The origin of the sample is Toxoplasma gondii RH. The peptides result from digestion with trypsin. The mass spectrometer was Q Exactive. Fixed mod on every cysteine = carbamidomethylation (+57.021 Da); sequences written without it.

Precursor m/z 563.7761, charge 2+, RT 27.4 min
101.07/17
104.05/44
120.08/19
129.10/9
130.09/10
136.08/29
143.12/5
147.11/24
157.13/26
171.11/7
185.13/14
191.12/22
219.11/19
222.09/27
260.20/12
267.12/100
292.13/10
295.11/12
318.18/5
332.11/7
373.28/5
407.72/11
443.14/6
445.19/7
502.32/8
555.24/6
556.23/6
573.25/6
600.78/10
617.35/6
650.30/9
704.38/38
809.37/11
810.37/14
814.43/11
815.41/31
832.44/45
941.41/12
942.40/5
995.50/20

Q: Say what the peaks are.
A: {"immonium Q": 101.07, "immonium M": 104.05, "y1-H2O": 129.10, "y1-NH3": 130.09, "immonium Y": 136.08, "y1": 147.11, "y2": 260.20, "a2": 267.12, "int YQ": 292.13, "b2": 295.11, "int SDE": 332.11, "y3": 373.28, "y7-H2O 2+": 407.72, "int SDEI": 445.19, "y4": 502.32, "y5": 617.35, "y6": 704.38, "y7-H2O": 814.43, "y7-NH3": 815.41, "y7": 832.44, "y8": 995.50}

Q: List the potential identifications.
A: MYQSDEIIK
Confidence: 0.99
Could also be: none

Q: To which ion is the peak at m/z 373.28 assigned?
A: Ion y3 is the peak at m/z 373.28: the last 3 residues (IIK), charge 1+.